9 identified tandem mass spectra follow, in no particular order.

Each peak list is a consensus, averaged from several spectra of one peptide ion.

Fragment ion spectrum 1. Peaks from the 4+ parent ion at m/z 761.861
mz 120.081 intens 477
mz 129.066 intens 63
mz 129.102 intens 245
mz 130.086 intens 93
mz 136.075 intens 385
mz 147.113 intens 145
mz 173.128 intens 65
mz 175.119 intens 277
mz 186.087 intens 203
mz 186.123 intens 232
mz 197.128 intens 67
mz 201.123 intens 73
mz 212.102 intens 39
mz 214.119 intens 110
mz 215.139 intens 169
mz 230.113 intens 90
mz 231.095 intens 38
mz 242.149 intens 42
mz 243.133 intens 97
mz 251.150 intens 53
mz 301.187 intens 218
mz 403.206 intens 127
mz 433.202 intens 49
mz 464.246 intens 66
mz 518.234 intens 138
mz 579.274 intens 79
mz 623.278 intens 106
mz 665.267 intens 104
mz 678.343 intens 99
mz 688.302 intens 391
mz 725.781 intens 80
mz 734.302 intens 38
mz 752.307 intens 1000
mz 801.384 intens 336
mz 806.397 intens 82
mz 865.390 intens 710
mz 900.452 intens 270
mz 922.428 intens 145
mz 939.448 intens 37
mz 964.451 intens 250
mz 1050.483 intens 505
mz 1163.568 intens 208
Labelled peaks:
y(1) +R: 175.119
y(3) +NN: 403.206
y(4) +D: 518.234
y(5) +M[+15.9949]: 665.267
y(8) +VLS: 964.451
b(2) +HL: 251.150
b(5) +NEE: 623.278
b(7)(2+) +EL: 433.202
b(8) +G: 922.428
b(9) +Q: 1050.483
b(10) +L: 1163.568
y(6)-CH4SO: 688.302
y(7)-CH4SO: 801.384
y(8)-CH4SO: 900.452
internal-LS-CO: 173.128
internal-GQ: 186.087
internal-LS: 201.123
internal-QT-H2O: 212.102
internal-EL-CO: 215.139
internal-QT: 230.113
internal-QL: 242.149
internal-EL: 243.133
Sequence: HLNEEELGQLQTQASDTSVVLSM[+15.9949]DNNR - 0.90
Explained intensity: 47%

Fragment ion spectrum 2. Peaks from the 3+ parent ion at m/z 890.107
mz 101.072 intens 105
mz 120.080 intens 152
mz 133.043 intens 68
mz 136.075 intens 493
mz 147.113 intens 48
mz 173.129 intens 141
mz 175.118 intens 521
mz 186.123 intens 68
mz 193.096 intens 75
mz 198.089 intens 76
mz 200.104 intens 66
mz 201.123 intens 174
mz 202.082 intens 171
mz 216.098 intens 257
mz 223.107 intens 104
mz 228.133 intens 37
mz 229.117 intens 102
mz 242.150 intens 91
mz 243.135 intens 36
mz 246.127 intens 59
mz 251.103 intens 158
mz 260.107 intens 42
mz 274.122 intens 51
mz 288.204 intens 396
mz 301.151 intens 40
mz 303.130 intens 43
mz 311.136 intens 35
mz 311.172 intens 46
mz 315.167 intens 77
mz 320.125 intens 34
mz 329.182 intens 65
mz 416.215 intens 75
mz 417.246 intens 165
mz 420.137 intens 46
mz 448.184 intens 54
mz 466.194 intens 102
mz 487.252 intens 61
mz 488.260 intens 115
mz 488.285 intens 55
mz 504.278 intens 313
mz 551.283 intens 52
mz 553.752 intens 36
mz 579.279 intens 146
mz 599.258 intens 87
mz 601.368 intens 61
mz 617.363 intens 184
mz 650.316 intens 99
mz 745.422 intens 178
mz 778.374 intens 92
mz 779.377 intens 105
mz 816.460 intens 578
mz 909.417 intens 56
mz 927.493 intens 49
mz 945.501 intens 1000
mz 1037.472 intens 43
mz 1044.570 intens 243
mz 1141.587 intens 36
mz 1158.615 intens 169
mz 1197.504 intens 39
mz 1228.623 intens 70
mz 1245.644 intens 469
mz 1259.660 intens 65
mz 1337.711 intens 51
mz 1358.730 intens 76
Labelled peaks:
y(1) +R: 175.118
y(2) +I: 288.204
y(3) +E: 417.246
y(4) +S: 504.278
y(5) +L: 617.363
y(6) +Q: 745.422
y(7) +A: 816.460
y(8) +E: 945.501
y(9) +V: 1044.570
y(10) +N: 1158.615
y(11) +S: 1245.644
y(12) +I: 1358.730
b(2) +YS: 251.103
b(4) +SQ: 466.194
b(5) +L: 579.279
b(6) +A: 650.316
b(7) +Q: 778.374
b(8) +M: 909.417
b(9) +Q: 1037.472
b(10) +C[+57.0215]: 1197.504
y(4)-NH3: 487.252
y(8)-H2O: 927.493
y(10)-NH3: 1141.587
y(11)-NH3: 1228.623
b(3)-H2O: 320.125
b(4)-H2O: 448.184
a(2): 223.107
a(5): 551.283
internal-IS-CO: 173.129
internal-SQ-H2O: 198.089
internal-AQ: 200.104
internal-IS: 201.123
internal-SN: 202.082
internal-SQ: 216.098
internal-VE: 229.117
internal-QL: 242.150
internal-EI: 243.135
internal-C[+57.0215]L-CO: 246.127
internal-QM: 260.107
internal-C[+57.0215]L: 274.122
internal-SNV: 301.151
internal-SSQ: 303.130
internal-SQL-H2O: 311.172
internal-ISN: 315.167
internal-SQL: 329.182
internal-SSQL: 416.215
internal-MQC[+57.0215]: 420.137
imm(Q): 101.072
imm(C(cam)): 133.043
imm(Y): 136.075
Sequence: YSSQLAQMQC[+57.0215]LISNVEAQLSEIR - 0.99
Explained intensity: 89%

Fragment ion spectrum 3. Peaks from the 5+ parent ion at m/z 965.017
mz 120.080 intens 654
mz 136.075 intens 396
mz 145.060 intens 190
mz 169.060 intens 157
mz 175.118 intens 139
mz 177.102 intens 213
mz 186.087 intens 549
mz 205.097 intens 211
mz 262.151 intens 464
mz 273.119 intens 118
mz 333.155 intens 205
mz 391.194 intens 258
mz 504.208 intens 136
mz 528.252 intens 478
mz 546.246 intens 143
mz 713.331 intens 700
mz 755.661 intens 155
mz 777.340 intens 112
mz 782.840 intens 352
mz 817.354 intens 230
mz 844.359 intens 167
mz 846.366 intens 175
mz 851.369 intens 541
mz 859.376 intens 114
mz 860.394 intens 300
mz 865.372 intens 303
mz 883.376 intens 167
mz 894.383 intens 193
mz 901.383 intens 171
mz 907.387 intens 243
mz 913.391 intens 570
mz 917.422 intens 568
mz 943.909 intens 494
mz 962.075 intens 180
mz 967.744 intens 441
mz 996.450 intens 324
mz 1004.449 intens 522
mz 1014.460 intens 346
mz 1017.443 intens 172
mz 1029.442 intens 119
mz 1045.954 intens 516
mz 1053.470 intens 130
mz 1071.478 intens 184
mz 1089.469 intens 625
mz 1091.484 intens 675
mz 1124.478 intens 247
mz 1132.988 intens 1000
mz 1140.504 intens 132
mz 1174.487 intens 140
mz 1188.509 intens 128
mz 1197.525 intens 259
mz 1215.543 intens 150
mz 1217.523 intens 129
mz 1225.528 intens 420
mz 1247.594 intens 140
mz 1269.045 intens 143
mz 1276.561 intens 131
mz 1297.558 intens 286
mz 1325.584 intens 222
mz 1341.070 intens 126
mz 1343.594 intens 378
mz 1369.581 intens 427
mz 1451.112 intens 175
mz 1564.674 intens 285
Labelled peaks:
y(1) +R: 175.118
y(2) +S: 262.151
y(3) +E: 391.194
y(4) +H: 528.252
y(6) +GQ: 713.331
y(7) +F: 860.394
y(8) +G: 917.422
y(9) +S: 1004.449
y(10) +S: 1091.484
y(10)(2+): 546.246
y(12) +GQ: 1276.561
y(16): 1564.674
y(16)(2+): 782.840
y(17)(2+) +H: 851.369
y(19)(2+) +GQ: 943.909
y(20)(2+) +F: 1017.443
y(21)(2+) +G: 1045.954
y(22)(2+) +S: 1089.469
y(23)(2+) +S: 1132.988
y(23)(3+): 755.661
y(25)(2+) +GQ: 1225.528
y(25)(3+): 817.354
y(26)(2+) +S: 1269.045
y(26)(3+): 846.366
y(27)(2+) +G: 1297.558
y(27)(3+): 865.372
y(28)(2+) +S: 1341.070
y(28)(3+): 894.383
y(29)(2+) +G: 1369.581
y(29)(3+): 913.391
y(30)(2+) +Y: 1451.112
y(30)(3+): 967.744
y(32)(3+) +GQ: 1029.442
b(8): 844.359
b(9) +G: 901.383
b(10) +L: 1014.460
b(11) +G: 1071.478
b(13) +SG: 1215.543
b(14) +Q: 1343.594
y(23)-NH3(2+): 1124.478
y(24)-NH3(2+): 1188.509
b(5)-H2O: 504.208
b(9)-H2O: 883.376
b(10)-H2O: 996.450
b(11)-H2O: 1053.470
b(12)-H2O: 1140.504
b(13)-H2O: 1197.525
b(14)-H2O: 1325.584
b(18)-H2O(2+): 859.376
internal-SG: 145.060
internal-GF-CO: 177.102
internal-GQ: 186.087
internal-GF: 205.097
internal-SGQ: 273.119
internal-FGQ: 333.155
imm(F): 120.080
imm(Y): 136.075
Sequence: ETSGFGQHGLGSGQSTGFGQYGSGSGQSSGFGQHGSGSGQSSGFGQHESR - 0.99
Explained intensity: 94%

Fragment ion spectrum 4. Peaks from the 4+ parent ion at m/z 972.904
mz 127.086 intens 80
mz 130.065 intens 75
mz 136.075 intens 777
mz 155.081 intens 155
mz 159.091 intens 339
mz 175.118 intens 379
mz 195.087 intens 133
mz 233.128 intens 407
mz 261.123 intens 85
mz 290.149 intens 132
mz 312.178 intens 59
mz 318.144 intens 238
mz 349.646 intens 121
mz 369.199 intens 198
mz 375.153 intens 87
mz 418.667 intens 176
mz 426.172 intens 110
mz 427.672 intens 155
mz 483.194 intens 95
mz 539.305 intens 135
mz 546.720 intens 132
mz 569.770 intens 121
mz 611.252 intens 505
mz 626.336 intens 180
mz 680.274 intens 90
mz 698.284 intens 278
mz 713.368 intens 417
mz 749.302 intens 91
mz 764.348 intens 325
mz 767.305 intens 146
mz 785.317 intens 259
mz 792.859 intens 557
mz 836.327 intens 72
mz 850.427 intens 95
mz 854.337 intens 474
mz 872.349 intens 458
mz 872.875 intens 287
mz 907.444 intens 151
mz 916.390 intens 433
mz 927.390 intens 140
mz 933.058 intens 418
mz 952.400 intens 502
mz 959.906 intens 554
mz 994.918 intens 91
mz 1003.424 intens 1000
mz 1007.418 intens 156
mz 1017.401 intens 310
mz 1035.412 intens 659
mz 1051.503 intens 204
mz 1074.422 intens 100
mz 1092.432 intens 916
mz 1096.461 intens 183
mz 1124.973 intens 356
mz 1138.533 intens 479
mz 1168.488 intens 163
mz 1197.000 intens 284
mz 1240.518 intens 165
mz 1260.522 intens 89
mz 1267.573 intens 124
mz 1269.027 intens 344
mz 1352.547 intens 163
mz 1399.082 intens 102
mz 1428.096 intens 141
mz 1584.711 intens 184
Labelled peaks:
y(1) +R: 175.118
y(2) +H: 312.178
y(3) +G: 369.199
y(5) +GL: 539.305
y(6) +S: 626.336
y(7) +S: 713.368
y(8) +H: 850.427
y(9) +G: 907.444
y(11) +GS: 1051.503
y(12) +S: 1138.533
y(12)(2+): 569.770
y(13) +E: 1267.573
y(15)(2+) +PY: 764.348
y(16) +G: 1584.711
y(16)(2+): 792.859
y(17)(2+) +C[+57.0215]: 872.875
y(18)(2+) +S: 916.390
y(19)(2+) +S: 959.906
y(20)(2+) +S: 1003.424
y(21)(2+) +W: 1096.461
y(22)(2+) +G: 1124.973
y(23)(2+) +S: 1168.488
y(24)(2+) +G: 1197.000
y(25)(2+) +S: 1240.518
y(26)(2+) +G: 1269.027
y(28)(2+) +PY: 1399.082
y(28)(3+): 933.058
b(2) +HG: 195.087
b(5) +SGS: 426.172
b(6) +G: 483.194
b(7) +Q: 611.252
b(8) +S: 698.284
b(8)(2+): 349.646
b(9) +S: 785.317
b(10) +S: 872.349
b(11) +Y: 1035.412
b(12) +G: 1092.432
b(12)(2+): 546.720
b(14) +PY: 1352.547
y(20)-NH3(2+): 994.918
y(26)-NH3(2+): 1260.522
b(8)-H2O: 680.274
b(9)-H2O: 767.305
b(10)-H2O: 854.337
b(10)-H2O(2+): 427.672
b(11)-H2O: 1017.401
b(12)-H2O: 1074.422
a(11): 1007.418
internal-GP-CO: 127.086
internal-GP: 155.081
internal-PY-CO: 233.128
internal-PY: 261.123
internal-YGP: 318.144
imm(Y): 136.075
imm(W): 159.091
Sequence: HGSGSGQSSSYGPYGSGSGWSSSC[+57.0215]GPYESGSGHSSGLGHR - 0.99
Explained intensity: 92%

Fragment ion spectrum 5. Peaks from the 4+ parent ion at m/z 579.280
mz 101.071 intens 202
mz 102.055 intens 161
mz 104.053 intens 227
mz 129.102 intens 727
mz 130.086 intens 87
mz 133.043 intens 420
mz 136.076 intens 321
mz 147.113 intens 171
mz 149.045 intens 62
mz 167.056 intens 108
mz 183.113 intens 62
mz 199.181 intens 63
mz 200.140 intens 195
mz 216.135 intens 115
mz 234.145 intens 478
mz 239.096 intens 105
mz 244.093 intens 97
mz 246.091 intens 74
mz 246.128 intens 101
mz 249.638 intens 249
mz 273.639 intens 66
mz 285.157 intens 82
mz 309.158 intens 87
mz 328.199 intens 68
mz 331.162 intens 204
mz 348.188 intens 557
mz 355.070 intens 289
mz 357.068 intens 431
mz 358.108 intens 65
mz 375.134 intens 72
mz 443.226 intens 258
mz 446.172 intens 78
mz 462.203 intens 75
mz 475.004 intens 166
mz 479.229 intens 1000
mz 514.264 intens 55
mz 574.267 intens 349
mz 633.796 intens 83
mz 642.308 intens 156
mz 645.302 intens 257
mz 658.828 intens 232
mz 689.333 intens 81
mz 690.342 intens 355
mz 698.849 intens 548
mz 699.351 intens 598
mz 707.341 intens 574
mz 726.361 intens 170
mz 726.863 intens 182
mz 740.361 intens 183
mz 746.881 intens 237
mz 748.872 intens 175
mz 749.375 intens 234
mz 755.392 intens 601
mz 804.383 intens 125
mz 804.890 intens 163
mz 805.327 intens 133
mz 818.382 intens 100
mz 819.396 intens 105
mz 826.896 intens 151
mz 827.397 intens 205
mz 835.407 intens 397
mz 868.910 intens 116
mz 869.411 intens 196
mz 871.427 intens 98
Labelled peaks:
y(1) +K: 147.113
y(2) +S: 234.145
y(3) +N: 348.188
y(4) +M: 479.229
y(6) +EV: 707.341
y(7) +Q: 835.407
y(10)(2+) +REY: 642.308
y(11)(2+) +I: 698.849
y(12)(2+) +L: 755.392
b(2) +AK: 200.140
b(3) +Q: 328.199
b(4) +D: 443.226
b(5) +M: 574.267
b(6) +A: 645.302
b(11)(2+): 658.828
b(12)(2+) +Y: 740.361
b(13)(2+) +Q: 804.383
b(14)(2+) +E: 868.910
y(1)-H2O: 129.102
y(1)-NH3: 130.086
y(2)-H2O: 216.135
y(3)-NH3: 331.162
y(4)-NH3: 462.203
y(6)-H2O: 689.333
y(10)-NH3(2+): 633.796
y(11)-NH3(2+): 690.342
y(12)-NH3(2+): 746.881
y(13)-NH3(2+): 826.896
b(2)-NH3: 183.113
internal-QD: 244.093
internal-MN: 246.091
internal-QDM: 375.134
internal-QDMA: 446.172
imm(Q): 101.071
imm(E): 102.055
imm(M): 104.053
imm(C(cam)): 133.043
imm(Y): 136.076
y(11)(2+) isotope: 699.351
b(13)(2+) isotope: 804.890
y(13)-NH3(2+) isotope: 827.397
b(14)(2+) isotope: 869.411
Sequence: AKQDMAC[+57.0215]LIREYQEVMNSK - 0.99
Explained intensity: 78%

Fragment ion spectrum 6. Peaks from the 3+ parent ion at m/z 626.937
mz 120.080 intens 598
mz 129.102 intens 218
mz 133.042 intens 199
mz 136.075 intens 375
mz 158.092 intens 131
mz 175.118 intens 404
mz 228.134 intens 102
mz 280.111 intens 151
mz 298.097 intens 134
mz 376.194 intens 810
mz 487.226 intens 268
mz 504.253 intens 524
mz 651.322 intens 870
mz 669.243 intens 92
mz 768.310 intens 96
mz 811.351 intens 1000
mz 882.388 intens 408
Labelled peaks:
y(1) +R: 175.118
y(4) +GSG: 376.194
y(5) +Q: 504.253
y(6) +F: 651.322
y(7) +C[+57.0215]: 811.351
y(8) +A: 882.388
b(2) +VQ: 228.134
b(6): 768.310
y(1)-NH3: 158.092
y(5)-NH3: 487.226
internal-C[+57.0215]H: 298.097
imm(F): 120.080
imm(C(cam)): 133.042
Sequence: VQC[+57.0215]HQDQTAC[+57.0215]FQGSGR - 0.99
Explained intensity: 87%

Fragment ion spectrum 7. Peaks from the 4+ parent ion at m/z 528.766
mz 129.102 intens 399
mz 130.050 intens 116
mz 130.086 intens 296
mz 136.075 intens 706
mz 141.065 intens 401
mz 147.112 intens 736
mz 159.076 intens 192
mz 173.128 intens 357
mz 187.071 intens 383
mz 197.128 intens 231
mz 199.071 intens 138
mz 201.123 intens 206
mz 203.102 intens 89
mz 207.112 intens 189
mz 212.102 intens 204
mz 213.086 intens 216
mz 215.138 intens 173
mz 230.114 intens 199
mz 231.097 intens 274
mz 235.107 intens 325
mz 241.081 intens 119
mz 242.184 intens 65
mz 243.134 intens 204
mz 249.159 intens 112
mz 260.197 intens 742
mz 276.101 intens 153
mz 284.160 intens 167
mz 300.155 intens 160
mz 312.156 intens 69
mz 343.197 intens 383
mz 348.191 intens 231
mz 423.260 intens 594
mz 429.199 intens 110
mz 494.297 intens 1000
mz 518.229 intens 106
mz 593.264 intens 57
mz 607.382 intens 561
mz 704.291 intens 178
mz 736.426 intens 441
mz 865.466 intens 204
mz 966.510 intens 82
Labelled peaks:
y(1) +K: 147.112
y(2) +L: 260.197
y(3) +Y: 423.260
y(4) +A: 494.297
y(5) +L: 607.382
y(6) +E: 736.426
y(7) +E: 865.466
y(8) +T: 966.510
b(2) +AD: 187.071
b(3) +L: 300.155
b(4) +E: 429.199
b(6) +M[+15.9949]Q: 704.291
y(1)-H2O: 129.102
y(1)-NH3: 130.086
y(2)-H2O: 242.184
a(2): 159.076
internal-SL-CO: 173.128
internal-LT-H2O: 197.128
internal-SL: 201.123
internal-TE-CO: 203.102
internal-AY-CO: 207.112
internal-TE-H2O: 213.086
internal-LT: 215.138
internal-TE: 231.097
internal-AY: 235.107
internal-LE: 243.134
internal-M[+15.9949]Q: 276.101
internal-LAY: 348.191
internal-LEM[+15.9949]Q: 518.229
imm(Y): 136.075
Sequence: ADLEM[+15.9949]QIESLTEELAYLK - 0.99
Explained intensity: 83%

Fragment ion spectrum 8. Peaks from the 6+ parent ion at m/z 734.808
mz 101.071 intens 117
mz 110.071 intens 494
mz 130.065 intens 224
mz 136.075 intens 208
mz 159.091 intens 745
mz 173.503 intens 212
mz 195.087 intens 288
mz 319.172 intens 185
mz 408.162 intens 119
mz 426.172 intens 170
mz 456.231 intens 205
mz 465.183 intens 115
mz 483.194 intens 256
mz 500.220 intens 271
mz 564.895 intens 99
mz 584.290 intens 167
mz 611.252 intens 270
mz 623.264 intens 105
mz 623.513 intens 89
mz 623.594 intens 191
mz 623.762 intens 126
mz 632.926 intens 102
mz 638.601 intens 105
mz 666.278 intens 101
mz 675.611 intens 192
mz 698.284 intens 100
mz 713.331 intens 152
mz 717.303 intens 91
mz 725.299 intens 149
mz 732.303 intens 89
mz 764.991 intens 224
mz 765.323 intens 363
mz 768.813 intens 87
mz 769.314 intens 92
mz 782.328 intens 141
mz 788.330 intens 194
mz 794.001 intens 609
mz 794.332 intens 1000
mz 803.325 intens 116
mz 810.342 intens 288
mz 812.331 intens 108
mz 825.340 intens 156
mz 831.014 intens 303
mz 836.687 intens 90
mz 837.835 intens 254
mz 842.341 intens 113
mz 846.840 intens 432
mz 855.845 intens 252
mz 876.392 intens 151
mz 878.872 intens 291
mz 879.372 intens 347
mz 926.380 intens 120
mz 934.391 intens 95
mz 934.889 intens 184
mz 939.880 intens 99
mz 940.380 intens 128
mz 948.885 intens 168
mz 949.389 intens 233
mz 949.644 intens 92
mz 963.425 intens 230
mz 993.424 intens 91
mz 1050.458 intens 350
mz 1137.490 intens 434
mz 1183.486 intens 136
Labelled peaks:
y(3) +GSR: 319.172
y(4) +H: 456.231
y(5) +Q: 584.290
y(6) +E: 713.331
y(7) +Y: 876.392
y(8) +S: 963.425
y(9) +S: 1050.458
y(10) +S: 1137.490
y(16)(2+): 810.342
y(17)(2+) +H: 878.872
y(19)(2+) +TQ: 993.424
y(22)(3+) +SGY: 764.991
y(23)(3+) +S: 794.001
y(24)(3+) +Q: 836.687
b(2) +HG: 195.087
b(5) +SGS: 426.172
b(6) +G: 483.194
b(7) +Q: 611.252
b(8) +S: 698.284
b(10) +SG: 842.341
b(13) +FGH: 1183.486
b(15)(2+) +HE: 725.299
b(16)(2+) +S: 768.813
b(17)(2+) +S: 812.331
b(18)(2+) +S: 855.845
b(19)(2+) +W: 948.885
b(19)(3+): 632.926
b(20)(3+) +Q: 675.611
y(18)-NH3(2+): 934.391
b(5)-H2O: 408.162
b(6)-H2O: 465.183
b(17)-H2O(2+): 803.325
b(18)-H2O(2+): 846.840
b(19)-H2O(2+): 939.880
imm(Q): 101.071
imm(H): 110.071
imm(Y): 136.075
imm(W): 159.091
y(22)(3+) isotope: 765.323
b(16)(2+) isotope: 769.314
y(23)(3+) isotope: 794.332
y(17)(2+) isotope: 879.372
y(18)-NH3(2+) isotope: 934.889
b(19)-H2O(2+) isotope: 940.380
b(19)(2+) isotope: 949.389
Sequence: HGSGSGQSSGFGHHESSSWQSSGYTQHGSGSGHSSSYEQHGSR - 0.99
Explained intensity: 78%

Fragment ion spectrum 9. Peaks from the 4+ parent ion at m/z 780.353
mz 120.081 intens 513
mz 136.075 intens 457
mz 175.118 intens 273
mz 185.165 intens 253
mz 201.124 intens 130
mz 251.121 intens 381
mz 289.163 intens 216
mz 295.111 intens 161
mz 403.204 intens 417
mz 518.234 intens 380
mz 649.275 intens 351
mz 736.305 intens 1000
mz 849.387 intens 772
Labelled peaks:
y(1) +R: 175.118
y(2) +N: 289.163
y(3) +N: 403.204
y(4) +D: 518.234
y(5) +M: 649.275
y(6) +S: 736.305
y(7) +L: 849.387
b(2) +M[+15.9949]F: 295.111
internal-LS: 201.124
imm(F): 120.081
Sequence: M[+15.9949]FFDAELSQMQTHVSDTSVVLSMDNNR - 0.85
Explained intensity: 79%

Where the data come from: The specimen is from Homo sapiens. MS2 fragmentation method: HCD.